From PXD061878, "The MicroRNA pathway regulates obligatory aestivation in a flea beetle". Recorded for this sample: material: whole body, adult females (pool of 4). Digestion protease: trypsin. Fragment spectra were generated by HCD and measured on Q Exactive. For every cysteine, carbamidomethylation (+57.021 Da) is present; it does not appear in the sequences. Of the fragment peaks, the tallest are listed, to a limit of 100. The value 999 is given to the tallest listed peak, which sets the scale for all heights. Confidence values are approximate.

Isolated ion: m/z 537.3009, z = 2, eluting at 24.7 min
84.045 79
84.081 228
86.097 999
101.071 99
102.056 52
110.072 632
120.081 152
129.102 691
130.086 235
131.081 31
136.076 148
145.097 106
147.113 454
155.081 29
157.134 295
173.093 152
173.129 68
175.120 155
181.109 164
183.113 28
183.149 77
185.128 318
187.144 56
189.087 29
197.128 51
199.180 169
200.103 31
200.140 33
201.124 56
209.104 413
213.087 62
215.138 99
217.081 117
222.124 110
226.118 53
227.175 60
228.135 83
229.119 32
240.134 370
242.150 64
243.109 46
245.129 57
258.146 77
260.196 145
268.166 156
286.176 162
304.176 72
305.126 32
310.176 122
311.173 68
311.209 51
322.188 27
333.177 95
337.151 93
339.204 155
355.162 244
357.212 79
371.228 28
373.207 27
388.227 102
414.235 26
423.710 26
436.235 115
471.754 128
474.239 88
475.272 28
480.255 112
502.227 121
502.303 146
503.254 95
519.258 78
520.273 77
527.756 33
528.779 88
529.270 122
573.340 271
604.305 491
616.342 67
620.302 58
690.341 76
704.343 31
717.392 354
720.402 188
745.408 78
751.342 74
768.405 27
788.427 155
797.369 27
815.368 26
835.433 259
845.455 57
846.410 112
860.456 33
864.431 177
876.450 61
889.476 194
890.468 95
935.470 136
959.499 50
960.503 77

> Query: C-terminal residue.
R = arginine.

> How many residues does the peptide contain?
Residues: 10.

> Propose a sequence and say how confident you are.
LATAITDVNR (prob. 0.99)

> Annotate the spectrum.
imm(L/I) = 86.097, y5 = 604.305, y6 = 717.392, b2 = 185.128, a2 = 157.134, y8 = 889.476, b3 = 286.176, b3-H2O = 268.166, y7 = 788.427, b4-H2O = 339.204, y1 = 175.120, y9-H2O²⁺ = 471.754, y8-H2O²⁺ = 436.235, y3 = 388.227, y4 = 503.254, precursor-NH3²⁺ = 528.779, b4 = 357.212, y9 = 960.503
Apparently also in the isolation window: HALMTWGEK (2+), giving y1 = 147.113, b2 = 209.104, b3 = 322.188, y3 = 333.177, y4 = 519.258, y5 = 620.302, y6 = 751.342, y7 = 864.431, y8 = 935.470